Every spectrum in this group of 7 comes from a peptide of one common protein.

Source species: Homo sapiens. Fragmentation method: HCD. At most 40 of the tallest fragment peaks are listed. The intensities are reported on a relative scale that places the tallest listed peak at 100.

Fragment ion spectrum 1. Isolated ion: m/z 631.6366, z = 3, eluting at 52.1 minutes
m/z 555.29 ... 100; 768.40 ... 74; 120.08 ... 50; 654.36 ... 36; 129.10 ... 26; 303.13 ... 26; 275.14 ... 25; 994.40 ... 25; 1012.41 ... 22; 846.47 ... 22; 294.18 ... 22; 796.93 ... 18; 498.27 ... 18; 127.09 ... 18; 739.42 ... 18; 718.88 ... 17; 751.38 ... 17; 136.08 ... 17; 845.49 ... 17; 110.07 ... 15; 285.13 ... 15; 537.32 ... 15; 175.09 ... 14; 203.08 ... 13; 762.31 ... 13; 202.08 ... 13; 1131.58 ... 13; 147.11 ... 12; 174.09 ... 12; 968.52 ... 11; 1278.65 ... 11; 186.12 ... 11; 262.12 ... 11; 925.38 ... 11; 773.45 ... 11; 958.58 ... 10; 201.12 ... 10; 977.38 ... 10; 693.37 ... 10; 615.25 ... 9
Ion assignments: {"147.11": "y1 +K", "294.18": "y2 +F", "498.27": "y4 +GF", "555.29": "y5 +G", "654.36": "y6 +V", "768.40": "y7 +N", "968.52": "y9 +SI", "1131.58": "y10 +Y", "1278.65": "y11 +F", "202.08": "b2 +NS", "615.25": "b5 +EFH", "762.31": "b6 +F", "925.38": "b7 +Y", "1012.41": "b8 +S", "129.10": "y1-H2O", "751.38": "y7-NH3", "994.40": "b8-H2O", "174.09": "a2", "201.12": "int SI", "262.12": "int GGF", "285.13": "int FH", "110.07": "Imm-H", "120.08": "Imm-F", "136.08": "Imm-Y"}
Putative peptide: NSEFHFYSINVGGFFK
Assignment confidence: 0.99

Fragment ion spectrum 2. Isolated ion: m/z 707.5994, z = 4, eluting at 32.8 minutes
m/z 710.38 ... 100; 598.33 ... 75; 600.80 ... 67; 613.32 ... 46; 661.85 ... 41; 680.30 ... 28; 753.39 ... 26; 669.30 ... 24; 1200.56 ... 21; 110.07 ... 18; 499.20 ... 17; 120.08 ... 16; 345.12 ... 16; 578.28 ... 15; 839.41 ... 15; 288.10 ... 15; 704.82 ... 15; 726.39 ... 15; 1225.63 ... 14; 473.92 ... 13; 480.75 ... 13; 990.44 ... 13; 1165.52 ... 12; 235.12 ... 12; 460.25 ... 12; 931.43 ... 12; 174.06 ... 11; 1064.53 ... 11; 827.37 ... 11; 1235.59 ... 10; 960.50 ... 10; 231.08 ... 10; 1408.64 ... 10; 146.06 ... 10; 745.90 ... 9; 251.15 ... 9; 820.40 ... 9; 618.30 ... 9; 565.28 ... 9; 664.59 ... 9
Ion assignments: {"598.33": "y6", "726.39": "y7 +Q", "960.50": "y9 +PH", "480.75": "y9²⁺", "1225.63": "y12 +PPA", "613.32": "y12²⁺", "661.85": "y13²⁺ +P", "710.38": "y14²⁺ +P", "473.92": "y14³⁺", "745.90": "y15²⁺ +A", "753.39": "y22³⁺", "174.06": "b1 +[Acetyl]-M", "231.08": "b2 +G", "288.10": "b3 +G", "345.12": "b4 +G", "499.20": "b6 +PG", "669.30": "b14²⁺", "1408.64": "b15 +A", "704.82": "b15²⁺", "146.06": "a1", "235.12": "int PH", "251.15": "int LH", "460.25": "int PPPPA", "110.07": "Imm-H"}
Putative peptide: [Acetyl]-MGGGPGAPHEGPLHAPPPPAPHQPPAASR
Assignment confidence: 0.99

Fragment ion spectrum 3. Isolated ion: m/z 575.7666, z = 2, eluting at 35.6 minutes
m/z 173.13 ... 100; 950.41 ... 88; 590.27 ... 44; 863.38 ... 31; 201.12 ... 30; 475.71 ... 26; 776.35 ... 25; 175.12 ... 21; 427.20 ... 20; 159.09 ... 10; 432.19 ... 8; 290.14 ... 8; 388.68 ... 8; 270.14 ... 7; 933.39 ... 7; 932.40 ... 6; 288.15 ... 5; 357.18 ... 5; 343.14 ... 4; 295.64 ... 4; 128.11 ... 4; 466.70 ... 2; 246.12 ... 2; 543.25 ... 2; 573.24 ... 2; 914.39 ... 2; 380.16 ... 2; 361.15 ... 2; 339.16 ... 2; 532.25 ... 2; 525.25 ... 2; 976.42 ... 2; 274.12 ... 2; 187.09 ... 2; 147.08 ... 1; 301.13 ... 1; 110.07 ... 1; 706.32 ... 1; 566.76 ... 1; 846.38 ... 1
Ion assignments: {"175.12": "y1 +R", "290.14": "y2 +D", "427.20": "y3 +H", "590.27": "y4 +Y", "295.64": "y4²⁺", "776.35": "y5 +W", "388.68": "y5²⁺", "863.38": "y6 +S", "432.19": "y6²⁺", "950.41": "y7 +S", "475.71": "y7²⁺", "532.25": "y8²⁺ +L", "201.12": "b2 +SL", "288.15": "b3 +S", "573.24": "y4-NH3", "380.16": "y5-NH3²⁺", "932.40": "y7-H2O", "933.39": "y7-NH3", "466.70": "y7-H2O²⁺", "270.14": "b3-H2O", "357.18": "b4-H2O", "543.25": "b5-H2O", "706.32": "b6-H2O", "173.13": "a2", "566.76": "prec-H2O²⁺", "246.12": "int SW-CO", "274.12": "int SW", "301.13": "int YH", "343.14": "int SSW-H2O", "361.15": "int SSW", "110.07": "Imm-H", "159.09": "Imm-W"}
Putative peptide: SLSSWYHDR
Assignment confidence: 0.99

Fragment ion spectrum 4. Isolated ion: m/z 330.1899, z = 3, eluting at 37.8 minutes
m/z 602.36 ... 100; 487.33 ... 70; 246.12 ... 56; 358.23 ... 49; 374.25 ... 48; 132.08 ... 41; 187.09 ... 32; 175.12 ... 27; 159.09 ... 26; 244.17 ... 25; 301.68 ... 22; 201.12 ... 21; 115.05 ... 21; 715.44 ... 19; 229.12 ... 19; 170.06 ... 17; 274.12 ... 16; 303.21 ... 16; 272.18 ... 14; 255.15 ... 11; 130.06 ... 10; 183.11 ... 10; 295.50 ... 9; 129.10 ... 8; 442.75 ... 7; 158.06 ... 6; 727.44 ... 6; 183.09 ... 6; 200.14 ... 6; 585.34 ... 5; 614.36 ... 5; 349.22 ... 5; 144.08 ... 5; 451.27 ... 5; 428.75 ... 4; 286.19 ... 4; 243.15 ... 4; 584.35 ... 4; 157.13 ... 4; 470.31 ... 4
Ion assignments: {"175.12": "y1 +R", "303.21": "y2 +K", "374.25": "y3 +A", "487.33": "y4 +L", "244.17": "y4²⁺", "602.36": "y5 +D", "301.68": "y5²⁺", "715.44": "y6 +L", "358.23": "y6²⁺", "451.27": "y7²⁺ +W", "274.12": "b2 +SW", "286.19": "y2-NH3", "470.31": "y4-NH3", "584.35": "y5-H2O", "585.34": "y5-NH3", "349.22": "y6-H2O²⁺", "442.75": "y7-NH3²⁺", "246.12": "a2", "201.12": "int LD-CO", "229.12": "int LD", "159.09": "Imm-W"}
Putative peptide: SWLDLAKR
Assignment confidence: 0.99

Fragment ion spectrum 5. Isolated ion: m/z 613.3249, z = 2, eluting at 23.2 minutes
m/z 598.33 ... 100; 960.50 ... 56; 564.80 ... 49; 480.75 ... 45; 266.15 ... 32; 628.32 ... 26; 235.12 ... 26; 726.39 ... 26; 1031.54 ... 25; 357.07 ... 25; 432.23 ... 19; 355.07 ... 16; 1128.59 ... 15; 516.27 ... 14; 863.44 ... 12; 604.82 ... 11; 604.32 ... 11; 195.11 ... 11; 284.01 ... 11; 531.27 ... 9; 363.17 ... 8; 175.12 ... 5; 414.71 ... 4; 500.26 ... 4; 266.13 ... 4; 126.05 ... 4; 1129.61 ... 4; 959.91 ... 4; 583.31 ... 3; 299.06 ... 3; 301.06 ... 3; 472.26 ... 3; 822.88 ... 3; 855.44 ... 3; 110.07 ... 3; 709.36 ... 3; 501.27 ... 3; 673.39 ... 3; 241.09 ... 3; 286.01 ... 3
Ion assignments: {"175.12": "y1 +R", "598.33": "y6", "726.39": "y7 +Q", "863.44": "y8 +H", "432.23": "y8²⁺", "960.50": "y9 +P", "480.75": "y9²⁺", "1031.54": "y10 +A", "516.27": "y10²⁺", "1128.59": "y11 +P", "564.80": "y11²⁺", "195.11": "b2 +PP", "266.15": "b3 +A", "500.26": "b5 +PH", "628.32": "b6 +Q", "709.36": "y7-NH3", "604.32": "prec-H2O²⁺", "235.12": "int PH", "266.13": "int HQ", "531.27": "int PAPHQ", "110.07": "Imm-H", "604.82": "prec-H2O²⁺+i"}
Putative peptide: PPAPHQPPAASR
Assignment confidence: 0.99

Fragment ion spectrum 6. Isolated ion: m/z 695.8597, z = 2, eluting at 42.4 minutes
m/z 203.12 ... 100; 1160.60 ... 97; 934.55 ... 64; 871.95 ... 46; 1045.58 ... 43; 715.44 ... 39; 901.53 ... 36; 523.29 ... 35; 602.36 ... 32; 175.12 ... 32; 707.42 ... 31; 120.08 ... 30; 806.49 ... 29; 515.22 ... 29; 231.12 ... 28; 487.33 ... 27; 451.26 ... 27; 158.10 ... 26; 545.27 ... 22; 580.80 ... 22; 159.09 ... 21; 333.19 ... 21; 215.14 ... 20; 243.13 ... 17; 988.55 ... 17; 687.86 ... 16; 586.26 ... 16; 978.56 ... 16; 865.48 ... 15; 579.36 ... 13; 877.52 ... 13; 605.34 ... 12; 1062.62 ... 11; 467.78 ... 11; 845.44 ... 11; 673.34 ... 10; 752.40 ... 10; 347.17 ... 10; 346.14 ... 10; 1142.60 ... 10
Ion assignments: {"175.12": "y1 +R", "487.33": "y4 +LAK", "602.36": "y5 +D", "715.44": "y6 +L", "901.53": "y7 +W", "451.26": "y7²⁺", "988.55": "y8 +S", "1045.58": "y9 +G", "523.29": "y9²⁺", "1160.60": "y10 +D", "580.80": "y10²⁺", "231.12": "b2 +MV", "346.14": "b3 +D", "1142.60": "y10-H2O", "203.12": "a2", "159.09": "Imm-W"}
Putative peptide: MVDGSWLDLAKR
Assignment confidence: 0.99

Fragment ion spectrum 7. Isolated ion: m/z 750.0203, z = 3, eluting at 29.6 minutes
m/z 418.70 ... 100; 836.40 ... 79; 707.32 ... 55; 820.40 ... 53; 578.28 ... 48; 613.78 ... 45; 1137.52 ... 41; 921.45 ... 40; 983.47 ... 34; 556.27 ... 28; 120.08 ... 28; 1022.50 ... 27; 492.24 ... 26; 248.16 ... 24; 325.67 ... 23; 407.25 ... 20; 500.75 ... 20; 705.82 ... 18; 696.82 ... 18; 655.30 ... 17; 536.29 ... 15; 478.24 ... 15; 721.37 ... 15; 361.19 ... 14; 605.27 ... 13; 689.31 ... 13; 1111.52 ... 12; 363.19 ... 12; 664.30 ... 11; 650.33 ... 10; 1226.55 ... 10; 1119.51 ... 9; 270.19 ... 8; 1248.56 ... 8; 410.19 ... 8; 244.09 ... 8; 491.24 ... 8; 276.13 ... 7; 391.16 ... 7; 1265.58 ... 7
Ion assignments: {"248.16": "y2 +TK", "363.19": "y3 +D", "491.24": "y4 +Q", "578.28": "y5 +S", "707.32": "y6 +E", "820.40": "y7 +L", "921.45": "y8 +T", "1022.50": "y9 +T", "1137.52": "y10 +D", "1265.58": "y11 +Q", "270.19": "b2 +RL", "407.25": "b3 +H", "536.29": "b4 +E", "650.33": "b5 +N", "325.67": "b5²⁺", "721.37": "b6 +A", "361.19": "b6²⁺", "836.40": "b7 +D", "418.70": "b7²⁺", "983.47": "b8 +F", "492.24": "b8²⁺", "1111.52": "b9 +Q", "556.27": "b9²⁺", "1226.55": "b10 +D", "613.78": "b10²⁺", "664.30": "b11²⁺ +T", "689.31": "y6-H2O", "1119.51": "y10-H2O", "1248.56": "y11-NH3", "410.19": "b7-NH3²⁺", "605.27": "b10-NH3²⁺", "655.30": "b11-H2O²⁺", "705.82": "b12-H2O²⁺", "244.09": "int EN", "276.13": "int FQ", "391.16": "int DFQ", "120.08": "Imm-F"}
Putative peptide: RLHENADFQDTTLESQDTK
Assignment confidence: 0.99

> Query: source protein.
Tumor necrosis factor ligand superfamily member 11 (TNFSF11, O14788).

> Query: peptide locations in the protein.
MGGGPGAPHEGPLHAPPPPAPHQPPAASR (18-46), PPAPHQPPAASR (35-46), RLHENADFQDTTLESQDTK (92-110), MVDGSWLDLAKR (146-157), SWLDLAKR (150-157), SLSSWYHDR (183-191), NSEFHFYSINVGGFFK (267-282).

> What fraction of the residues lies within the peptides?
85/317 residues (27%).